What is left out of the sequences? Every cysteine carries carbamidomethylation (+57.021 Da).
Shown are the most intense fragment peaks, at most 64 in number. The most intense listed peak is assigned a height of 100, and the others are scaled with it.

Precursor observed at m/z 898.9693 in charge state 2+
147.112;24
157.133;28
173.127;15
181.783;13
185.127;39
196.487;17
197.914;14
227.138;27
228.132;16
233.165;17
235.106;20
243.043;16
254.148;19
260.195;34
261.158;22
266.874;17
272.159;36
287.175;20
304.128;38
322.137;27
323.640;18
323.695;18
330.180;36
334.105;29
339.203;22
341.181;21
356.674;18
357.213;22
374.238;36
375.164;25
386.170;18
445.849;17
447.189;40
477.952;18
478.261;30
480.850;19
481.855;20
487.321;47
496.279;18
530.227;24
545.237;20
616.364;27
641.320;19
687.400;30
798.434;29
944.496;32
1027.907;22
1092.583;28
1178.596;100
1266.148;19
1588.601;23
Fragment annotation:
m/z 147.112: y(1) +K
m/z 260.195: y(2) +L
m/z 374.238: y(3) +N
m/z 487.321: y(4) +L
m/z 616.364: y(5) +E
m/z 687.400: y(6) +A
m/z 944.496: y(8) +EQ
m/z 1178.596: y(10) +SF
m/z 185.127: b(2) +IA
m/z 272.159: b(3) +S
m/z 357.213: y(3)-NH3
m/z 798.434: y(7)-NH3
m/z 254.148: b(3)-H2O
m/z 341.181: b(4)-H2O
m/z 157.133: a(2)
m/z 228.132: internal LN
m/z 233.165: internal FI-CO
m/z 235.106: internal SF
m/z 261.158: internal FI
m/z 304.128: internal SSF-H2O
m/z 322.137: internal SSF
Sequence: IASSFISFEQAELNLK
Certainty: near certain
Lower-ranked matches: none
Theoretical neutral mass: 1795.9356 Da
Precursor error: -6.4 ppm
Bond coverage: 10 of 15
Taxon: Flavobacterium johnsoniae
Observed mass: 1795.924 Da

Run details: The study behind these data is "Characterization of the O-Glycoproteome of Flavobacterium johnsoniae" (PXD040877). The biological source of the sample is Flavobacterium johnsoniae UW101. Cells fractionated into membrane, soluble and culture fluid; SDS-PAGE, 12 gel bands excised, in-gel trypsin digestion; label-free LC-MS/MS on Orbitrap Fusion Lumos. The proteins had been digested by trypsin. Data were collected on Orbitrap Fusion Lumos.